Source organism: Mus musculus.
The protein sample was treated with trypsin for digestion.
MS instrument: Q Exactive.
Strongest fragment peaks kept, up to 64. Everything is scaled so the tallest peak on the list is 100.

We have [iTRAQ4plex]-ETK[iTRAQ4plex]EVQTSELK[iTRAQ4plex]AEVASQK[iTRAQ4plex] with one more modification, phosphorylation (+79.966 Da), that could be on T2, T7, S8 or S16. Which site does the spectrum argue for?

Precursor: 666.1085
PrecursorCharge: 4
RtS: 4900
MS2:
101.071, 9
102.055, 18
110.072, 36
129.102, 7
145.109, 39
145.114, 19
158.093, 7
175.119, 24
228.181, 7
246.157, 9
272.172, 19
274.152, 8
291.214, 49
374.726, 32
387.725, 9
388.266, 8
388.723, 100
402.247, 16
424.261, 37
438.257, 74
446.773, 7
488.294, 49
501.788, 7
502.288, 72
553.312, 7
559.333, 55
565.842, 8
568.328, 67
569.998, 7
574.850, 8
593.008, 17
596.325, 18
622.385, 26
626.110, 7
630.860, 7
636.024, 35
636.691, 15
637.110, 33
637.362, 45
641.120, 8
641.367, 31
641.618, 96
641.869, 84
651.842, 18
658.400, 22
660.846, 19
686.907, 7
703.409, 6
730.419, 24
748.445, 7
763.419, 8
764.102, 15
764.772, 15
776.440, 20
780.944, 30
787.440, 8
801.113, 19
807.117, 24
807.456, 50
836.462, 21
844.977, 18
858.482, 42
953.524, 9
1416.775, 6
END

Site: S16. Peptide: [iTRAQ4plex]-ETK[iTRAQ4plex]EVQTSELK[iTRAQ4plex]AEVAS[Phospho]QK[iTRAQ4plex]. Take b8 2+ at 596.325, b13 3+ at 636.024 and b9 2+ at 660.846: this evidence fits S16 and not S8. b8 2+ at 596.325, b13 3+ at 636.024 and b9 2+ at 660.846 can be explained by S16 but not by T7. Fits S16, not T2: b4 2+ at 388.723, b5 2+ at 438.257 and b6 2+ at 502.288.

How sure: almost certain, 99%
Fragment annotation:
291.21,y1 +K[iTRAQ4plex]
274.15,b1 +[iTRAQ4plex]-E
776.44,b4 +TK[iTRAQ4plex]E
388.72,b4 2+
438.26,b5 2+ +V
502.29,b6 2+ +Q
596.33,b8 2+ +TS
660.85,b9 2+ +E
593.01,b12 3+ +LK[iTRAQ4plex]A
953.52,b13 2+ +E
636.02,b13 3+
402.25,y2-NH3
488.29,y3-H3PO4
559.33,y4-H3PO4
658.40,y5-H3PO4
787.44,y6-H3PO4
565.84,y8-H3PO4 2+
622.39,y9-H3PO4 2+
686.91,y10-H3PO4 2+
730.42,y11-H3PO4 2+
780.94,y12-H3PO4 2+
858.48,b5-NH3
651.84,b9-H2O 2+
844.98,b11-NH3 2+
246.16,a1
748.45,a4
641.62,precursor-H3PO4 4+
101.07,Imm-Q
102.06,Imm-E
145.11,tag ion
641.87,precursor-H3PO4 4+ M+1